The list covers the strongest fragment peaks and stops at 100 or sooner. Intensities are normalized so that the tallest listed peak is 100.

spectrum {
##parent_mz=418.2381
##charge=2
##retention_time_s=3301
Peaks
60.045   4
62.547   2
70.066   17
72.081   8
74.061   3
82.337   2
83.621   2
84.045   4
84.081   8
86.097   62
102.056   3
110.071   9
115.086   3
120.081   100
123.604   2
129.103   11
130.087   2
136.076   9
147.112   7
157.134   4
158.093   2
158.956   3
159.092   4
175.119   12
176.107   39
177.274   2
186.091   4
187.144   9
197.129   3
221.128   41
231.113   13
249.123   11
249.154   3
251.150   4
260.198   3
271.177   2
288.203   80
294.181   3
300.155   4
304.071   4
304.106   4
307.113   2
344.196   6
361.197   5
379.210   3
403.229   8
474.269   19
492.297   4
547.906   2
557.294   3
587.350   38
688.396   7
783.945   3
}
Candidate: FTLADLR
Confidence: 0.99
Modified residues: none
Monoisotopic mass: 834.4600 Da
Precursor mass error: +2.0 ppm
Share of listed intensity explained: 67%
From protein: Probable dual-specificity RNA methyltransferase RlmN (rlmN, A0A223V813)
Protein positions: 239-245
Order not fixed by the main ion series: none
Assignments:
* 120.081 = imm(F)
* 288.203 = y2
* 86.097 = imm(L/I)
* 221.128 = a2
* 587.350 = y5
* 474.269 = y4
* 231.113 = b2-18
* 175.119 = y1
* 249.123 = b2
* 403.229 = y3
* 688.396 = y6
* 344.196 = b3-18
* 300.155 = int LAD
* 294.181 = y5^2
* 74.061 = imm(T)
* 158.093 = y1-17
* 271.177 = y2-17

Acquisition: Species of origin: Maribacter sp. MAR_2009_72. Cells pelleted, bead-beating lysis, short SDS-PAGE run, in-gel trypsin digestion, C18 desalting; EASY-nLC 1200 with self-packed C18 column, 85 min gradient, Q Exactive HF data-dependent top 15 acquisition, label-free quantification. Proteolytic enzyme: trypsin. Spectra were recorded on Q Exactive HF using HCD fragmentation.